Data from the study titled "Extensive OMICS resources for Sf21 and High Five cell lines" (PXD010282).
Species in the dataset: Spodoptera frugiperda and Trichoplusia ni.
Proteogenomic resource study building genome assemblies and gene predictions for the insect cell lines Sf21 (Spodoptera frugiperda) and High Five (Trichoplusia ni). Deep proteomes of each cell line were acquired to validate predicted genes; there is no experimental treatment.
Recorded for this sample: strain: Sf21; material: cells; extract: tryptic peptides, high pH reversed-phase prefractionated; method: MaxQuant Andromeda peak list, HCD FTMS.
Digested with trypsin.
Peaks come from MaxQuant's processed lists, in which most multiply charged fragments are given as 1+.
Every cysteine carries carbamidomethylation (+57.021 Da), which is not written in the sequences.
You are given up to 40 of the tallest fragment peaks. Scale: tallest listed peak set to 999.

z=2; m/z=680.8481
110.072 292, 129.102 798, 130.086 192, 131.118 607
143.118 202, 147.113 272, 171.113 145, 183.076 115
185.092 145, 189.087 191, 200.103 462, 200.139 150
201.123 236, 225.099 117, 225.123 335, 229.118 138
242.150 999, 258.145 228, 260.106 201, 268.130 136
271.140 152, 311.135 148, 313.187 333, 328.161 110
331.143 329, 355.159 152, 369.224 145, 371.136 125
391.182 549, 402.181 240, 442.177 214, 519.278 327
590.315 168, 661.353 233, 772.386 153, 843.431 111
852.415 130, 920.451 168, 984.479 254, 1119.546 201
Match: LQAQMQAAKPSTS (99%)
Precursor error: -0.0 ppm; Share of listed intensity explained: 44%; Backbone bonds with an ion: 7 of 12; From protein: Prefoldin subunit 5 (LOC118269996, A0A2H1W8K1); Position in protein: 149-161; Organism: Spodoptera frugiperda; Neutral mass: 1359.682 Da; Stretches of unproven order: L1-Q2, M5-Q6, P10-S13
Assignments:
391.18: y4
519.28: y5
590.32: y6
661.35: y7
920.45: y9
1119.55: y11
242.15: b2
313.19: b3
189.09: y2-18
772.39: y8-17
225.12: b2-17
271.14: internal QAA
328.16: internal QAQ
331.14: internal AQM
402.18: internal MQAA